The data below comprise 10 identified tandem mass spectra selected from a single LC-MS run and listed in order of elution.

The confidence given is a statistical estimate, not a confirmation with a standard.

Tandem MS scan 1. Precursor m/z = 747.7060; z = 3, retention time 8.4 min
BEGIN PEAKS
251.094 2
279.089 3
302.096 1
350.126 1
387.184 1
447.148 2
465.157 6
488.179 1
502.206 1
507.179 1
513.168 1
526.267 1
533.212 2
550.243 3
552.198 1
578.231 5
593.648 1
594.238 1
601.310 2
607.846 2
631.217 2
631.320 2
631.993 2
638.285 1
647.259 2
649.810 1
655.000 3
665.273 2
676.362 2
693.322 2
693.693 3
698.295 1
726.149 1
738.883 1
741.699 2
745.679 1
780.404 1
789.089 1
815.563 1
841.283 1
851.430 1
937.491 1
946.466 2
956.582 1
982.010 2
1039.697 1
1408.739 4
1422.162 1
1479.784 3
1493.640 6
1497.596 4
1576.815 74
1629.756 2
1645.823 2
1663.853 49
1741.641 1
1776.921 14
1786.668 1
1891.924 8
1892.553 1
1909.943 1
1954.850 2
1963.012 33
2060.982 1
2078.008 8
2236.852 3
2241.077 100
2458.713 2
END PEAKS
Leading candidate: YDADLSPAGHEEAKRGGQALR, 90%
PTMs: none
Precursor mass error: +1.2 ppm
Explained intensity: 53%
Ions assigned: {"internal DAD": 302.096, "internal ADLS": 387.184, "b4-H2O": 447.148, "b4": 465.157, "b6-H2O": 647.259, "b6": 665.273, "y12²⁺": 676.362, "parent-H2O³⁺": 741.699, "y15-NH3²⁺": 780.404, "y18-H2O²⁺": 937.491, "y9": 956.582, "y19²⁺": 982.010, "y13": 1408.739, "y14": 1479.784, "y15": 1576.815, "y16-H2O": 1645.823, "y16": 1663.853, "y17": 1776.921, "y19": 1963.012, "y20-NH3": 2060.982, "y20": 2078.008}

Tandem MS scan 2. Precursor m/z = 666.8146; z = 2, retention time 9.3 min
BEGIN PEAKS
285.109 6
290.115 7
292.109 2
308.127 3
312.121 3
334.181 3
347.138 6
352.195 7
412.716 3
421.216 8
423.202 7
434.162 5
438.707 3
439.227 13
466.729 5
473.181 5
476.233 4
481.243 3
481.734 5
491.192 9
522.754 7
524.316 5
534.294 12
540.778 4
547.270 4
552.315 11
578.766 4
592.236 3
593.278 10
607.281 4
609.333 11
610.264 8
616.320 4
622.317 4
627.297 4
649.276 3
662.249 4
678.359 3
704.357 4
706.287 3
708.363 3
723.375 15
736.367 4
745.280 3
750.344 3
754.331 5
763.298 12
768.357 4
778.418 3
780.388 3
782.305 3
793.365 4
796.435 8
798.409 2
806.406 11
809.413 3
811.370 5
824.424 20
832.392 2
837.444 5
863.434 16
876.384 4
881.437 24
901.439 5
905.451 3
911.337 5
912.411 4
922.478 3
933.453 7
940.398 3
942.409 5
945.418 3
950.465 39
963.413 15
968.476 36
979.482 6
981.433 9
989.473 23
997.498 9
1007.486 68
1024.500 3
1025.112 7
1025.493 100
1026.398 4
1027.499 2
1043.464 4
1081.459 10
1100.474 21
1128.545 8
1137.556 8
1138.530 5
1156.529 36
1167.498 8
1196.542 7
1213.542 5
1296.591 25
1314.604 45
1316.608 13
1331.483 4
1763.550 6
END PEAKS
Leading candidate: LTHSLGGGTGSGMGT, 99%
PTMs: none
Precursor mass error: +0.5 ppm
Explained intensity: 61%
Ions assigned: {"y3-H2O": 290.115, "y3": 308.127, "b3-H2O": 334.181, "y4-H2O": 347.138, "b3": 352.195, "b9²⁺": 412.716, "b4-H2O": 421.216, "y5-H2O": 434.162, "b4": 439.227, "y6-H2O": 491.192, "a5": 524.316, "b5-H2O": 534.294, "b5": 552.315, "b13²⁺": 578.766, "y7-H2O": 592.236, "b14²⁺": 607.281, "b6": 609.333, "y14²⁺": 610.264, "y9-H2O": 706.287, "b8": 723.375, "y10-H2O": 763.298, "b9-H2O": 806.406, "b9": 824.424, "b10-H2O": 863.434, "y11-H2O": 876.384, "b10": 881.437, "b11-H2O": 950.465, "y12-H2O": 963.413, "b11": 968.476, "y12": 981.433, "a12": 997.498, "b12-H2O": 1007.486, "b12": 1025.493, "y13-H2O": 1100.474, "a13": 1128.545, "b13-H2O": 1138.530, "b13": 1156.529, "b14": 1213.542}

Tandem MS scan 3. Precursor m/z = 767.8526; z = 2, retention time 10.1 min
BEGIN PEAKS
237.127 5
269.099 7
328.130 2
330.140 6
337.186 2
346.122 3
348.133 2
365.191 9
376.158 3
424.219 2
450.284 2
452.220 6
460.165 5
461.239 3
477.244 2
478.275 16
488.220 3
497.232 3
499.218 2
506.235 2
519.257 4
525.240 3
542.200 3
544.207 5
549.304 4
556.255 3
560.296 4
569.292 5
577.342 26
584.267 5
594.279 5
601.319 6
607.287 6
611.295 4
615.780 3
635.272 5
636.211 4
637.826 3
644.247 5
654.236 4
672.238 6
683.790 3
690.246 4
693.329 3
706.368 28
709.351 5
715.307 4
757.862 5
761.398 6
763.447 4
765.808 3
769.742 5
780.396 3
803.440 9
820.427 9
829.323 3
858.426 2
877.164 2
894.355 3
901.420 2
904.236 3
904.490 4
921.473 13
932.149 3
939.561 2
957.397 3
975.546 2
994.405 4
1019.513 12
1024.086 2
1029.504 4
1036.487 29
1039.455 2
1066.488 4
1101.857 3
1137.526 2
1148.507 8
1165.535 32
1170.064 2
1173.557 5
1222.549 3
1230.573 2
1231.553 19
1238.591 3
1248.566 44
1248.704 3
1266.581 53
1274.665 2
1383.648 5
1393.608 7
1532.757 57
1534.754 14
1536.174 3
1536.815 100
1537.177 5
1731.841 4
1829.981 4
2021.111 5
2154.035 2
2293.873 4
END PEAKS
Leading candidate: VHQLVENTDETYS, 99%
PTMs: none
Precursor mass error: -2.6 ppm
Explained intensity: 33%
Ions assigned: {"internal TDE": 346.122, "b3": 365.191, "internal ENTD": 460.165, "b8²⁺": 461.239, "b4": 478.275, "b5": 577.342, "b7": 820.427, "y7": 829.323, "b8": 921.473, "b9": 1036.487, "b10-NH3": 1148.507, "b10": 1165.535, "a11": 1238.591, "b11-H2O": 1248.566, "b11": 1266.581}

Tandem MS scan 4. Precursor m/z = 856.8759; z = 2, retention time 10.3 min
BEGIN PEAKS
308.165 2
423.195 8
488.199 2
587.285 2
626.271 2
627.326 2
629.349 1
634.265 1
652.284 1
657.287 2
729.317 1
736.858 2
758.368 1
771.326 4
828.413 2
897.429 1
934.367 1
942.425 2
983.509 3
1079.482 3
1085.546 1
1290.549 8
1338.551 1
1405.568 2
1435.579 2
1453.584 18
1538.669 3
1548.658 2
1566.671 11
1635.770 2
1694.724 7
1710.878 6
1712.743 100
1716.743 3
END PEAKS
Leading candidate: HGIDPTGTYHGDSDLQ, 99%
PTMs: none
Precursor mass error: -3.8 ppm
Explained intensity: 81%
Ions assigned: {"b3": 308.165, "b4": 423.195, "b12²⁺": 626.271, "y6": 634.265, "y7": 771.326, "b9": 942.425, "b10": 1079.482, "y12": 1290.549, "b13": 1338.551, "y13": 1405.568, "b14-H2O": 1435.579, "b14": 1453.584, "a15": 1538.669, "b15-H2O": 1548.658, "b15": 1566.671, "parent": 1712.743}

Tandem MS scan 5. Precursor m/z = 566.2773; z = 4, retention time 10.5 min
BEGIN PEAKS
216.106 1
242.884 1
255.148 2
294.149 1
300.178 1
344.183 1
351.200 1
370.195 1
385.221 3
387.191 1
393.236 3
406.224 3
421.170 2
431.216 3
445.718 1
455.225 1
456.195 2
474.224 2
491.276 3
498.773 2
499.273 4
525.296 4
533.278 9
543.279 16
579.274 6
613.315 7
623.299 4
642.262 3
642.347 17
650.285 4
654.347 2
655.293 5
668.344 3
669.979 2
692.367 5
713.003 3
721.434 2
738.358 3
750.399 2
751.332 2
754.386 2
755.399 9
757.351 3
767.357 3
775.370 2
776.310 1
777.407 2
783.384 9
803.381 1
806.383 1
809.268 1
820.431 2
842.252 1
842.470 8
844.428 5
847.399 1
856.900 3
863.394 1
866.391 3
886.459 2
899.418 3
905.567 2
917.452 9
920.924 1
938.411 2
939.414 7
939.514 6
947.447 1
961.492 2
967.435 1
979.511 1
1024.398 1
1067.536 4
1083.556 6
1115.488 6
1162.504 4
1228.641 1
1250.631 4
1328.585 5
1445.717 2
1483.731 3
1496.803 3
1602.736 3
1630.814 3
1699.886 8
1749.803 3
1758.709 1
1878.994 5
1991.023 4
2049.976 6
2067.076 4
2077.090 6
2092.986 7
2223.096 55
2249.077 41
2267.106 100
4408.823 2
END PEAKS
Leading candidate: WISKQEYDESGPSIVHRKC, 90%
PTMs: none
Precursor mass error: -4.3 ppm
Explained intensity: 17%
Ions assigned: {"y3": 406.224, "y9²⁺": 498.773, "y10-H2O²⁺": 533.278, "y4": 543.279, "y5": 642.347, "b6-H2O": 754.386, "y7": 842.470, "b7-H2O": 917.452, "y8": 939.514, "y9-NH3": 979.511, "y10": 1083.556, "b9-NH3": 1162.504, "b14-H2O": 1602.736}

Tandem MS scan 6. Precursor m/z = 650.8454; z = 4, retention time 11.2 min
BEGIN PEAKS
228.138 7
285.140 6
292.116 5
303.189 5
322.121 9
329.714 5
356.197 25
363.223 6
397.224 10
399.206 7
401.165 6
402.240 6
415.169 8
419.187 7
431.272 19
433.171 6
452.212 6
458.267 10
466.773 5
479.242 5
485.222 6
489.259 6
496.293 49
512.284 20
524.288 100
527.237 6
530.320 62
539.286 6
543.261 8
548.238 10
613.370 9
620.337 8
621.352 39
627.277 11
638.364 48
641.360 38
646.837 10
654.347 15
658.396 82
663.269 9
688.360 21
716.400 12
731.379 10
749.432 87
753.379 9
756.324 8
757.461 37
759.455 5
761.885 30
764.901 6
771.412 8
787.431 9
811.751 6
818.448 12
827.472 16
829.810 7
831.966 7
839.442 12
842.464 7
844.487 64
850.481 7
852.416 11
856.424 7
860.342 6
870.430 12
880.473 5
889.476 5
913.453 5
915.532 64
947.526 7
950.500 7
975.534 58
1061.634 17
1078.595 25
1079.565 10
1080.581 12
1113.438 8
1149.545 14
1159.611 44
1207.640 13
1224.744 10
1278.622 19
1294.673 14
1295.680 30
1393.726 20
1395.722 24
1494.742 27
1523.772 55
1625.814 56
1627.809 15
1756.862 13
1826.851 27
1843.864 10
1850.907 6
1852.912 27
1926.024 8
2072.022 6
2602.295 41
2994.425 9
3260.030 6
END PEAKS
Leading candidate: RAQPAPKPEPSFSEYASVQVQRK, 99%
PTMs: none
Precursor mass error: +0.7 ppm
Explained intensity: 55%
Ions assigned: {"b3": 356.197, "internal PSFS": 419.187, "y3": 431.272, "y8²⁺": 458.267, "a5": 496.293, "b5": 524.288, "internal PAPKPE": 620.337, "b6": 621.352, "y5-NH3": 641.360, "y5": 658.396, "b13-H2O²⁺": 688.360, "b7": 749.432, "b14-NH3²⁺": 753.379, "y6": 757.461, "b14²⁺": 761.885, "y13²⁺": 764.901, "y7-NH3": 827.472, "y7": 844.487, "b16-NH3²⁺": 870.430, "b17-H2O²⁺": 913.453, "y8": 915.532, "b9": 975.534, "y9": 1078.595, "b11": 1159.611, "y10": 1207.640, "y11": 1294.673, "b13": 1393.726, "y14": 1625.814, "b16": 1756.862, "b17-NH3": 1826.851, "b17": 1843.864}

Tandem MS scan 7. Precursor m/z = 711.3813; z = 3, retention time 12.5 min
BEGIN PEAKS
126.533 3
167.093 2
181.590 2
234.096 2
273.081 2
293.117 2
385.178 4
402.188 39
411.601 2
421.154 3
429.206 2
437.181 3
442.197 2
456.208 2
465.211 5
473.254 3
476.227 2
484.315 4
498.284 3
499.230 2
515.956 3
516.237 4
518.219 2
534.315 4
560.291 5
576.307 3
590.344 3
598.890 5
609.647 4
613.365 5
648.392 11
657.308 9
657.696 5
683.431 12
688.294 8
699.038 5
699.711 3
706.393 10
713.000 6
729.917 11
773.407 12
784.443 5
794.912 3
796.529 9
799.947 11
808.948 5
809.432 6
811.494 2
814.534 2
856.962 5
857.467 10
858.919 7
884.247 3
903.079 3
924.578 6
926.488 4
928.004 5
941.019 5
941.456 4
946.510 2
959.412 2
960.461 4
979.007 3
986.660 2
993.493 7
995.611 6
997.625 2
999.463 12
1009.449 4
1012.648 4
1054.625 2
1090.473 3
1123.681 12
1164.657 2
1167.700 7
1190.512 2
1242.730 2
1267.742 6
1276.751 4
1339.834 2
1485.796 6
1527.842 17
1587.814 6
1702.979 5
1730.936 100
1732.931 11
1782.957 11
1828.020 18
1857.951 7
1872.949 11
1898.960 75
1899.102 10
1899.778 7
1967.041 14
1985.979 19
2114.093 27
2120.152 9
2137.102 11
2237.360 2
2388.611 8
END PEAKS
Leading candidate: LKVDKVIQAQTAYSANPASQ, 90%
PTMs: none
Precursor mass error: -2.5 ppm
Explained intensity: 33%
Ions assigned: {"y4-NH3": 385.178, "internal QAQT": 429.206, "y5": 516.237, "b12²⁺": 648.392, "b13²⁺": 729.917, "b7": 796.529, "b15-H2O²⁺": 799.947, "b15²⁺": 808.948, "b16-H2O²⁺": 856.962, "b16-NH3²⁺": 857.467, "b8": 924.578, "b18-H2O²⁺": 941.019, "b9": 995.611, "y10": 1009.449, "b10": 1123.681, "b14-H2O": 1527.842, "b16": 1730.936, "b17": 1828.020, "y18-H2O": 1872.949}

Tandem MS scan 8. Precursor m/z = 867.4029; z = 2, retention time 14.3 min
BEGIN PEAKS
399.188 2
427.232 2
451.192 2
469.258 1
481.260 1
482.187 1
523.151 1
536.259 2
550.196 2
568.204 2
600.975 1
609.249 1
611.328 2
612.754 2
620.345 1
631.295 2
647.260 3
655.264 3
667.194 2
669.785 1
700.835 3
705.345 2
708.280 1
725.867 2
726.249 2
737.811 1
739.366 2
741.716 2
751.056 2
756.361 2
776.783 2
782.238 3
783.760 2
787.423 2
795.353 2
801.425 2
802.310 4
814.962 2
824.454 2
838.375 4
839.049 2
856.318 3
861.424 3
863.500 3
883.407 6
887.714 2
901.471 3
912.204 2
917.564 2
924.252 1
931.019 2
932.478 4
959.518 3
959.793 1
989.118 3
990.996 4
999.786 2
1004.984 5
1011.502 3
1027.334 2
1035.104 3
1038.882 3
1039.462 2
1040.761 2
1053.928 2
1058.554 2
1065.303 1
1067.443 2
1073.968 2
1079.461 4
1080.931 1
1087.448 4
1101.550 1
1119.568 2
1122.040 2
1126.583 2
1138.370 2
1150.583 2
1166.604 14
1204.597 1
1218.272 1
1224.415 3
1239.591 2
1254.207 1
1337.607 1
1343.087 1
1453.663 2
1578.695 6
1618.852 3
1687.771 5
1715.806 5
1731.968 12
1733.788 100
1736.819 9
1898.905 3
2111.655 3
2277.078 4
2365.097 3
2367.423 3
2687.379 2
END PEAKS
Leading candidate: TCESFPHAVDHILQH, 90%
PTMs: none
Precursor mass error: -4.5 ppm
Explained intensity: 39%
Ions assigned: {"b5-H2O": 550.196, "b5": 568.204, "b11²⁺": 612.754, "b6-H2O": 647.260, "y13-H2O²⁺": 756.361, "b7": 802.310, "y8": 932.478, "b10": 1087.448, "y10": 1166.604, "b12": 1337.607, "parent": 1733.788}

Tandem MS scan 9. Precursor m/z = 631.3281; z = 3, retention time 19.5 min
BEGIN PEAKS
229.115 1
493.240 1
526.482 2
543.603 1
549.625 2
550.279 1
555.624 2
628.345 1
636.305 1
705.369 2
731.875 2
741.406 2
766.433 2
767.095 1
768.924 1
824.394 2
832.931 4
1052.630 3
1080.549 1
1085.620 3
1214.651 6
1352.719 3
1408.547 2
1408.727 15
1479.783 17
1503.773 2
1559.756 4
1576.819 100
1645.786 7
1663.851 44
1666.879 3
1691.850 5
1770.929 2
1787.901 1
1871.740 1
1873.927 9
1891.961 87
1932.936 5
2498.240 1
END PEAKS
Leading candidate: DLSPAGHEEAKRGGQALR, 90%
PTMs: none
Precursor mass error: -1.9 ppm
Explained intensity: 79%
Ions assigned: {"b2": 229.115, "y14-NH3²⁺": 731.875, "y10": 1085.620, "y11": 1214.651, "y13": 1408.727, "y14": 1479.783, "y15": 1576.819, "y16": 1663.851, "parent": 1891.961}

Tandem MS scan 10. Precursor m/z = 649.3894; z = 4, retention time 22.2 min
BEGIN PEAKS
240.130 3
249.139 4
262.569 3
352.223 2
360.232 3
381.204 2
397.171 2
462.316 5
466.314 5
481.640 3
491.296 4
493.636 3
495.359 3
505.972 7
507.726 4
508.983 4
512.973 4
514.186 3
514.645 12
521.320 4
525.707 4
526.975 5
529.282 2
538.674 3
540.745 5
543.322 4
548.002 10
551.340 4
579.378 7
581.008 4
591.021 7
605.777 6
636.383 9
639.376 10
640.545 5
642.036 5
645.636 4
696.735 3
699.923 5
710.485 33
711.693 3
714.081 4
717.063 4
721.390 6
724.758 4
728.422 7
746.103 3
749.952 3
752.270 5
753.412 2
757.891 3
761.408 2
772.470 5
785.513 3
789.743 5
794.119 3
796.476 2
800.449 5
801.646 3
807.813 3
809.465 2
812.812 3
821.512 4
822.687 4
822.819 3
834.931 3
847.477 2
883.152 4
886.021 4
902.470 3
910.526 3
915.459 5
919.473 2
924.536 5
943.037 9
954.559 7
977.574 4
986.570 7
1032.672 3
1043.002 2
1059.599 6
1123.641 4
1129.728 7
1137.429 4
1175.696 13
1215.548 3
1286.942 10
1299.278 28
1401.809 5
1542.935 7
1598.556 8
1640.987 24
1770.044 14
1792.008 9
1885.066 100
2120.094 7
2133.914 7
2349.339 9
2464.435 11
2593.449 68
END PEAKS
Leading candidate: GREAVTFLRKIKAAVEDPRVLLL, 90%
PTMs: none
Precursor mass error: -5.7 ppm
Explained intensity: 32%
Ions assigned: {"b7²⁺": 381.204, "internal PRVL": 466.314, "b14³⁺": 514.645, "b11²⁺": 636.383, "y6": 710.485, "b7": 761.408, "b17²⁺": 943.037, "y8": 954.559, "b21²⁺": 1175.696, "b15": 1640.987, "b16": 1770.044, "b17": 1885.066}

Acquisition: Taxon: Mus musculus. Prep note: protease digestion skipped. The spectra were recorded on timsTOF Pro.